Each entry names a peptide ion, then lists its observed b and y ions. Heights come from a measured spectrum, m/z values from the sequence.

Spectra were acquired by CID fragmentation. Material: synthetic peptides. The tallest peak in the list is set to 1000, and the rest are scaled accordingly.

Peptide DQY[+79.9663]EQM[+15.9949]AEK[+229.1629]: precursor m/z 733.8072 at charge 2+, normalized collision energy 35
<peaks>
[244.093,120] [b2]
[376.276,1000] [y1]
[426.228,40] [y5^2]
[487.122,360] [b3]
[490.750,30] [y6^2]
[505.318,710] [y2]
[576.355,910] [y3]
[612.264,330] [y7^2]
[616.165,340] [b4]
[676.294,180] [y8^2]
[723.391,430] [y4]
[744.224,120] [b5]
[851.449,540] [y5]
[891.259,360] [b6]
[962.296,360] [b7]
[980.492,540] [y6]
[1091.339,520] [b8]
[1223.522,210] [y7]
</peaks>

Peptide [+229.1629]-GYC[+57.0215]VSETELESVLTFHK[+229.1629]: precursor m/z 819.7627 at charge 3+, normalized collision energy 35
<peaks>
[257.171,50] [y2^2]
[287.192,20] [b1]
[330.705,80] [y3^2]
[376.276,490] [y1]
[381.229,100] [y4^2]
[437.771,110] [y5^2]
[450.255,40] [b2]
[487.305,50] [y6^2]
[513.335,1000] [y2]
[530.821,130] [y7^2]
[595.343,60] [y8^2]
[610.286,90] [b3]
[651.885,100] [y9^2]
[660.403,660] [y3]
[709.354,560] [b4]
[716.406,40] [y10^2]
[761.451,930] [y4]
[766.930,90] [y11^2]
[796.386,140] [b5]
[831.451,20] [y12^2]
[874.535,810] [y5]
[924.501,60] [y14^2]
[925.429,420] [b6]
[973.603,130] [y6]
[1004.517,60] [y15^2]
[1026.476,220] [b7]
[1041.506,400] [b16^2]
[1060.635,210] [y7]
[1086.048,10] [y16^2]
[1155.519,700] [b8]
[1189.678,110] [y8]
[1268.603,140] [b9]
[1302.762,20] [y9]
[1397.646,160] [b10]
[1484.678,70] [b11]
[1583.746,40] [b12]
[1696.830,40] [b13]
</peaks>

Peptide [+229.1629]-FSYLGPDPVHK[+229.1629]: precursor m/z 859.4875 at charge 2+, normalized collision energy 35
<peaks>
[376.276,260] [y1]
[377.239,60] [b1]
[464.271,90] [b2]
[489.782,50] [y7^2]
[513.335,190] [y2]
[546.324,10] [y8^2]
[612.403,10] [y3]
[627.334,190] [b3]
[627.856,40] [y9^2]
[671.372,30] [y10^2]
[709.456,1000] [y4]
[740.418,260] [b4]
[797.440,130] [b5]
[824.483,80] [y5]
[921.536,110] [y6]
[978.557,220] [y7]
[1009.519,920] [b7]
[1091.641,70] [y8]
[1106.572,10] [b8]
[1205.640,80] [b9]
[1254.704,20] [y9]
[1341.736,50] [y10]
[1342.699,70] [b10]
</peaks>

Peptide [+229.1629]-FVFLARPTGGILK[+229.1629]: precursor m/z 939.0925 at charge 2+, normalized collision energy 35
<peaks>
[376.276,570] [y1]
[377.239,290] [b1]
[457.797,20] [y7^2]
[476.307,280] [b2]
[489.360,160] [y2]
[535.848,30] [y8^2]
[571.366,10] [y9^2]
[602.444,40] [y3]
[609.863,40] [b9^2]
[623.375,340] [b3]
[627.908,1000] [y10^2]
[638.374,30] [b10^2]
[659.465,90] [y4]
[694.916,80] [b11^2]
[701.443,80] [y11^2]
[716.487,130] [y5]
[736.460,330] [b4]
[750.977,70] [y12^2]
[751.458,200] [b12^2]
[807.497,290] [b5]
[817.534,40] [y6]
[914.587,860] [y7]
[963.598,320] [b6]
[1060.651,50] [b7]
[1070.688,110] [y8]
[1141.725,200] [y9]
[1161.698,70] [b8]
[1218.720,40] [b9]
[1254.810,230] [y10]
[1275.741,40] [b10]
[1388.825,180] [b11]
[1401.878,320] [y11]
[1500.946,360] [y12]
[1501.909,490] [b12]
</peaks>

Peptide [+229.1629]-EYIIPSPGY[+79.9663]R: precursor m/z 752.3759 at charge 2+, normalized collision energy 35
<peaks>
[359.213,130] [b1]
[418.149,10] [y2]
[475.170,130] [y3]
[491.742,30] [y8^2]
[522.276,250] [b2]
[572.223,230] [y4]
[573.273,60] [y9^2]
[635.360,1000] [b3]
[659.255,160] [y5]
[756.308,20] [y6]
[845.497,60] [b5]
[869.392,270] [y7]
[932.529,150] [b6]
[982.476,90] [y8]
[1029.582,100] [b7]
[1086.603,10] [b8]
[1145.539,150] [y9]
[1329.633,60] [b9]
</peaks>

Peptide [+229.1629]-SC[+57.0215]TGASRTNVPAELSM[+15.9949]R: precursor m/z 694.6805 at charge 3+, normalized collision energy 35
<peaks>
[632.319,250] [b10^2]
[780.885,1000] [b13^2]
[837.428,250] [b14^2]
[880.944,250] [b15^2]
</peaks>

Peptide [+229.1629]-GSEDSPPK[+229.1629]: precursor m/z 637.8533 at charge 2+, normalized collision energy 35
<peaks>
[287.192,20] [b1]
[374.224,40] [b2]
[376.276,160] [y1]
[473.328,170] [y2]
[503.266,120] [b3]
[570.381,270] [y3]
[618.293,1000] [b4]
[657.413,710] [y4]
[705.325,270] [b5]
[772.440,60] [y5]
[802.378,30] [b6]
[901.483,20] [y6]
[988.515,30] [y7]
</peaks>

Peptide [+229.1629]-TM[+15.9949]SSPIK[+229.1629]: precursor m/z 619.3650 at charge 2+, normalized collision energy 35
<peaks>
[331.218,500] [b1]
[376.276,1000] [y1]
[565.285,750] [b3]
[652.317,500] [b4]
[673.445,500] [y4]
[760.477,500] [y5]
[862.454,500] [b6]
</peaks>

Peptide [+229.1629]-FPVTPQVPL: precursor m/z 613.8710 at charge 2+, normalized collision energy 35
<peaks>
[229.155,450] [y2]
[328.223,10] [y3]
[377.239,10] [b1]
[456.282,20] [y4]
[553.334,80] [y5]
[573.360,20] [b3]
[654.382,20] [y6]
[674.407,130] [b4]
[771.460,20] [b5]
[850.503,10] [y8]
[899.519,40] [b6]
[998.587,1000] [b7]
</peaks>

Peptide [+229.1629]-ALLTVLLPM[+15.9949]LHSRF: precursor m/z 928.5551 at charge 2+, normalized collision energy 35
<peaks>
[301.207,67] [b1]
[414.291,267] [b2]
[527.375,333] [b3]
[628.423,267] [b4]
[724.449,267] [b11^2]
[727.492,467] [b5]
[767.965,67] [b12^2]
[840.576,1000] [b6]
[846.016,533] [b13^2]
[903.451,667] [y7]
[953.660,733] [b7]
[1016.535,267] [y8]
[1129.619,400] [y9]
[1228.687,133] [y10]
[1329.735,267] [y11]
[1442.819,67] [y12]
</peaks>